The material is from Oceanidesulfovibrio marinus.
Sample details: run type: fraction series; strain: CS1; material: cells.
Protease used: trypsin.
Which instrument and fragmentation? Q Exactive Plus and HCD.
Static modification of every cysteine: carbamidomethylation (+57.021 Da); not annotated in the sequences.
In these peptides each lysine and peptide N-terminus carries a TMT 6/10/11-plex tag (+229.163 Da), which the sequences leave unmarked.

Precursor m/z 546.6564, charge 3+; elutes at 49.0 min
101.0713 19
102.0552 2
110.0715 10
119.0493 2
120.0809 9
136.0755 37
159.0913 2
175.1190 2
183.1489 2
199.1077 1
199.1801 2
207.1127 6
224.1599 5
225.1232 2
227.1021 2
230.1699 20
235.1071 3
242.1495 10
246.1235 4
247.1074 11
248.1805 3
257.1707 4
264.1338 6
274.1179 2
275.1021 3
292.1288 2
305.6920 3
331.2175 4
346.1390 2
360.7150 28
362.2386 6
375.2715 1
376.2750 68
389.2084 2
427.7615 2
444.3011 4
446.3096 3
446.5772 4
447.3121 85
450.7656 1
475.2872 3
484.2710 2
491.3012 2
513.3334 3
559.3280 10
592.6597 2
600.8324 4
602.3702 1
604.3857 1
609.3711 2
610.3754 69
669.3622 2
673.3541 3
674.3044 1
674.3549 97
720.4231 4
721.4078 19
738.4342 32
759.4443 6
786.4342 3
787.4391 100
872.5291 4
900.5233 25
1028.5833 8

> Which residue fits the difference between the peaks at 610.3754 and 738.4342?
A difference of 128.0588 is observed; it matches glutamine (Q), residue mass 128.0586.

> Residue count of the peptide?
A total of 10 residues.

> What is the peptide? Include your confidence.
- TLDDLIQYAK: 99%

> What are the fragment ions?
Q immonium (101.07), Y immonium (136.08), int(YA-CO) (207.11), y(2)^2+ (224.16), tag ion (230.17), int(YA) (235.11), int(IQ) (242.15), int(QY-CO) (264.13), int(QY) (292.13), y(3)^2+ (305.69), b(1) (331.22), y(1) (376.28), b(2) (444.30), y(2) (447.31), b(3) (559.33), y(3) (610.38), b(4) (674.35), y(4)-H2O (720.42), y(4)-NH3 (721.41), y(4) (738.43), a(5) (759.44), b(5) (787.44), a(6) (872.53), b(6) (900.52), b(7) (1028.58)